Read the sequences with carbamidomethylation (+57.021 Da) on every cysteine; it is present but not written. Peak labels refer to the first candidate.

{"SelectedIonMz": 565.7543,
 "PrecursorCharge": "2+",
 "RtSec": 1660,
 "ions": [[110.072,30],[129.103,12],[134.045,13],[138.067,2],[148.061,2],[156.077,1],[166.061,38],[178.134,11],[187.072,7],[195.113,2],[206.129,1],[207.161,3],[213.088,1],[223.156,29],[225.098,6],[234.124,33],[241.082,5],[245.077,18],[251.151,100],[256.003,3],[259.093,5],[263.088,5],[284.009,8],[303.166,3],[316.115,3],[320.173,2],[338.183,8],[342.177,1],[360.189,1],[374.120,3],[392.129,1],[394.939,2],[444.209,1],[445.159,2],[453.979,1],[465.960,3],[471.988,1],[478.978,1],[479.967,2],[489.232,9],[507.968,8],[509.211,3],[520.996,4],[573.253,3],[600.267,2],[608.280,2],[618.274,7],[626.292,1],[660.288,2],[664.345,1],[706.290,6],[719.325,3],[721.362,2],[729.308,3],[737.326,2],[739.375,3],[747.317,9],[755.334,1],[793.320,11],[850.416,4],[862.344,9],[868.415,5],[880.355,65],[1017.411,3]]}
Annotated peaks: imm(H) (110.07), y1 (134.05), internal GE (187.07), a2 (223.16), internal HS (225.10), internal EE-H2O (241.08), y2-H2O (245.08), b2 (251.15), internal EE (259.09), y2 (263.09), internal SSK (303.17), internal GEE (316.12), b3-H2O (320.17), b3 (338.18), internal SSKG (360.19), y3-H2O (374.12), y3 (392.13), internal KGEE (444.21), internal GEEE (445.16), y9++ (509.21), y6 (706.29), b7-H2O (721.36), b7 (739.38), y7 (793.32), y8-H2O (862.34), b8 (868.42), y8 (880.36), y9 (1017.41)
Sequence: LHSSKGEEED (0.99)
Mods: none; Monoisotopic mass: 1129.4887 Da; Mass error: +4.7 ppm; Bond coverage: 7 of 9; From protein: WD repeat-containing protein 3 (WDR3, Q9UNX4); Neutral mass: 1129.494 Da; Residues whose order the peaks leave open: K5-E7

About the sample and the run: In terms of species, the sample is from Homo sapiens. Recorded for this sample: strain: HEK293T; material: cells; method: Q Exactive, data-dependent MS/MS. Fragment ions were generated by HCD.